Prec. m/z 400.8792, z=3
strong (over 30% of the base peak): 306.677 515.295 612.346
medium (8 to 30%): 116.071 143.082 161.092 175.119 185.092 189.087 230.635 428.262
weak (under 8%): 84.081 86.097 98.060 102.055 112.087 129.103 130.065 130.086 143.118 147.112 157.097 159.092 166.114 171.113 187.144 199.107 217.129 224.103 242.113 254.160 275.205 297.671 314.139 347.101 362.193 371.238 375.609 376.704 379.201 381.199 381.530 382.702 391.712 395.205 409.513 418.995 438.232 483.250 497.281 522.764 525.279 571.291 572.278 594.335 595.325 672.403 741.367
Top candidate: RPTWAEERR (0.90)
Error: -0.2 ppm; Intensity explained: 11%; Cleavages seen: 5 of 8; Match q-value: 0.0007; Protein's organism: Mus musculus; Observed mass: 1199.616 Da
Fragment annotation:
ion	m/z
imm E	102.055
imm R-17	112.087
imm W	159.092
y2^2	166.114
y1	175.119
y3^2	230.635
b2	254.160
prec-17^3	395.205
y8^2	522.764
y4-18	571.291
y4-17	572.278
b6	741.367

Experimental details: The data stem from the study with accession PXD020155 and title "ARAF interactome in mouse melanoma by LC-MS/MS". This one is from Mus musculus. Experimental condition: strain: NRAS-mutated mouse melanoma cells; material: cultured melanoma cells; medium: HAM F-12 with 10% fetal bovine serum; extract: anti-ARAF immunoprecipitation, on-bead tryptic digest. Enzymatic digestion was performed using trypsin. How were the spectra acquired? On Q Exactive HF-X, using HCD.